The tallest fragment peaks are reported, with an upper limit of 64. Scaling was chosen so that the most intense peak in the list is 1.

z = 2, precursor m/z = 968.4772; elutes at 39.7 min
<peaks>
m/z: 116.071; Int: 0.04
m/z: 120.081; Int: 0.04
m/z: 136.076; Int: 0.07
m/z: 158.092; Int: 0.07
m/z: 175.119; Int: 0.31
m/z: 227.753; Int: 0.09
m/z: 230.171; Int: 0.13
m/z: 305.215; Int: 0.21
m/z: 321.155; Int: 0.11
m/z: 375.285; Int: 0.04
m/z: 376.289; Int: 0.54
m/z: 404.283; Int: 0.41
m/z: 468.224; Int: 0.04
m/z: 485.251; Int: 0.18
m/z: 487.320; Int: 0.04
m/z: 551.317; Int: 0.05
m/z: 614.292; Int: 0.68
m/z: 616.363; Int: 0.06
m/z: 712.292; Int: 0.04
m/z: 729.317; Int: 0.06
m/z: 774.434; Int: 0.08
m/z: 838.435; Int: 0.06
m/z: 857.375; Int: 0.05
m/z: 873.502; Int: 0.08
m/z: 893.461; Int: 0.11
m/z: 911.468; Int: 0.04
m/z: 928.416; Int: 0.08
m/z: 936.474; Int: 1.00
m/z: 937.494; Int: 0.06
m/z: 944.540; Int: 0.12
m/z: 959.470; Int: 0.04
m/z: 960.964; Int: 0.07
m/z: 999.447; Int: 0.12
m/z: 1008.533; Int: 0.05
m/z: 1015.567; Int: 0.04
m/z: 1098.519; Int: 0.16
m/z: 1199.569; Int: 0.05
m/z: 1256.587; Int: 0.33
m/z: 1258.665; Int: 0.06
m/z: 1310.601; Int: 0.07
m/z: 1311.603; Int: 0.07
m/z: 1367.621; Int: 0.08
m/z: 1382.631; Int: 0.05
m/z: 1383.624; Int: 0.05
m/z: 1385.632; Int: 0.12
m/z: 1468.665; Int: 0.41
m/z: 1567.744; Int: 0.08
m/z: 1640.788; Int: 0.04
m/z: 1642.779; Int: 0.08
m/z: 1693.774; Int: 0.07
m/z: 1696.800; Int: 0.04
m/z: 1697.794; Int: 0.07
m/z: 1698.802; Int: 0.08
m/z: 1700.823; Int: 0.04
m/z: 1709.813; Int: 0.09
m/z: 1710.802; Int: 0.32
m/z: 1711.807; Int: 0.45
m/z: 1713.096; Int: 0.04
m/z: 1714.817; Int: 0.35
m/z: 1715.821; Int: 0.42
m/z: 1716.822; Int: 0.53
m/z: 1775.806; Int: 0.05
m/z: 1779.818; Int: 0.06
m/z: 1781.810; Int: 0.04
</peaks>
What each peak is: 175.119 = y(1), 485.251 = y(3), 614.292 = y(4), 729.317 = y(5), 857.375 = y(6), 928.416 = y(7), 999.447 = y(8), 1098.519 = y(9), 1199.569 = y(10), 1256.587 = y(11), 1385.632 = y(12), 404.283 = b(1), 551.317 = b(2), 838.435 = b(5), 937.494 = b(6), 1008.533 = b(7), 158.092 = y(1)-17, 321.155 = y(2)-17, 468.224 = y(3)-17, 712.292 = y(5)-17, 1367.621 = y(12)-18, 1468.665 = y(13)-64, 487.320 = b(2)-64, 616.363 = b(3)-64, 774.434 = b(5)-64, 873.502 = b(6)-64, 944.540 = b(7)-64, 1015.567 = b(8)-64, 1258.665 = b(10)-64, 376.289 = a(1), 936.474 = p-64^2, 959.470 = p-18^2, 120.081 = Imm-F, 136.076 = Imm-Y, 305.215 = tag ion
Leading candidate: [TMTpro]-VM[Oxidation]EGTVAAQDEFYR [99%]
Modifications: a TMTpro tag on the N-terminus and oxidation on M2; Calculated monoisotopic mass: 1934.9369 Da; Error: +1.5 ppm; Share of listed intensity explained: 62%; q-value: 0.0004; Precursor neutral mass: 1934.940 Da

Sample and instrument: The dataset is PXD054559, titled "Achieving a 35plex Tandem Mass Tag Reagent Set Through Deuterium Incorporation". This one is from Homo sapiens. The proteins underwent trypsin digestion. Peptide fragmentation: HCD.